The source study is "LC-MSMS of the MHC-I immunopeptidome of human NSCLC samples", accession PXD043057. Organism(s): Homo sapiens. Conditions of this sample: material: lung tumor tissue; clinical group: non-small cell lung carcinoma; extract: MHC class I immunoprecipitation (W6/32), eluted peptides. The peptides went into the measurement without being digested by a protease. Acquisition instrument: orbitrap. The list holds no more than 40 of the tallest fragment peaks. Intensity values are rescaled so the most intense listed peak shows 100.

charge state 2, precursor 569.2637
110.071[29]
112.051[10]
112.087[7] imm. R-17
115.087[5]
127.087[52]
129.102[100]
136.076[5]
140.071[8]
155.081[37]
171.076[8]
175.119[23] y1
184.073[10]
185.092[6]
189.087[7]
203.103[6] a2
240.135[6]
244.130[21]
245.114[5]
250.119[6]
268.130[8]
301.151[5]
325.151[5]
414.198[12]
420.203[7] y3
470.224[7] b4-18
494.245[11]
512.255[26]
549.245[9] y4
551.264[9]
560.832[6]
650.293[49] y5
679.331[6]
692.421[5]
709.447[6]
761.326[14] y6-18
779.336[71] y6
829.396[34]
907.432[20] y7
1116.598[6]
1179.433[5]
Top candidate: ETKETENMR
Match confidence: confident
Molecular formula: C44H76N14O19S | Error: -0.3 ppm | Explained intensity: 32% | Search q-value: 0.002 | Source protein: DNA polymerase delta subunit 3 (POLD3, Q15054) | Position in protein: 310-318 | Protein's organism: Homo sapiens